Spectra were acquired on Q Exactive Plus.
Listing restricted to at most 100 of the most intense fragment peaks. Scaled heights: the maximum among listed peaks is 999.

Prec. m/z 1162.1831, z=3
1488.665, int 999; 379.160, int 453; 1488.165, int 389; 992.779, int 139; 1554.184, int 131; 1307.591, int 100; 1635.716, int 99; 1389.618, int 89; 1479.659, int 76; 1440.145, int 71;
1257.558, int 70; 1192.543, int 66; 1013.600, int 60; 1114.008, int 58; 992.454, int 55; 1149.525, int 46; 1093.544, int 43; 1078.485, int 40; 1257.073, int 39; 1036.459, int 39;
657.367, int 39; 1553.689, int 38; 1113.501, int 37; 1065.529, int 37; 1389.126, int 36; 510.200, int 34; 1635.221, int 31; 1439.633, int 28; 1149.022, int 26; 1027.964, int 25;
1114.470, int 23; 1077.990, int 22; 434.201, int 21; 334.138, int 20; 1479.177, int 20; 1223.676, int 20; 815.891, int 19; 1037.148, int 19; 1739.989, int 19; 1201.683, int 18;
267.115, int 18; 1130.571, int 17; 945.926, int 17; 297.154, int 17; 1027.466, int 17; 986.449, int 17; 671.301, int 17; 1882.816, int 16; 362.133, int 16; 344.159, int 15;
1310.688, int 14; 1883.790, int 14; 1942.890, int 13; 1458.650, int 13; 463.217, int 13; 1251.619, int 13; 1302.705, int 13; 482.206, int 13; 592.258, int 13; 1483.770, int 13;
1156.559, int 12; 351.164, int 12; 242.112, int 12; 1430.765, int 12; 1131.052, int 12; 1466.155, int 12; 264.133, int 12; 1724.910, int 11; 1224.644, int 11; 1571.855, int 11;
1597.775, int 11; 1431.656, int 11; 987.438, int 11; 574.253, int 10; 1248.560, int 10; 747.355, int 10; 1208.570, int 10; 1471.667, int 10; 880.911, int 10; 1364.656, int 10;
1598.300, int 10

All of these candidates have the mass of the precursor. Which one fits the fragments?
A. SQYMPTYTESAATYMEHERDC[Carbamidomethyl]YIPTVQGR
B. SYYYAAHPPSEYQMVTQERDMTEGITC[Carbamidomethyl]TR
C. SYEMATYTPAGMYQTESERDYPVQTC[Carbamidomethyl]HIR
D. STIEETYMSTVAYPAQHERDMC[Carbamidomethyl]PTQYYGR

Answer: A, SQYMPTYTESAATYMEHERDC[Carbamidomethyl]YIPTVQGR.

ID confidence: near certain
Peak identities:
351.164: a(3)
362.133: b(3)-17
379.160: b(3)
463.217: PTYT internal
482.206: a(4)
510.200: b(4)
592.258: PTYTE internal
657.367: y(6)
747.355: y(12)(2+)
815.891: y(13)(2+)
945.926: y(15)(2+)
1027.466: y(16)(2+)
1027.964: y(16)(2+)+i
1077.990: y(17)(2+)
1078.485: y(17)(2+)+i
1093.544: y(9)
1113.501: y(18)(2+)
1114.008: y(18)(2+)+i
1149.022: y(19)(2+)
1149.525: y(19)(2+)+i
1192.543: y(20)(2+)
1208.570: y(10)
1248.560: y(21)-17(2+)
1257.073: y(21)(2+)
1257.558: y(21)(2+)+i
1307.591: y(22)(2+)
1364.656: y(11)
1389.126: y(23)(2+)
1389.618: y(23)(2+)+i
1439.633: y(24)(2+)
1440.145: y(24)(2+)+i
1479.177: y(25)-18(2+)
1479.659: y(25)-17(2+)
1488.165: y(25)(2+)
1488.665: y(25)(2+)+i
1553.689: y(26)(2+)
1554.184: b(26)-18(2+)
1635.221: y(27)(2+)
1635.716: y(27)(2+)+i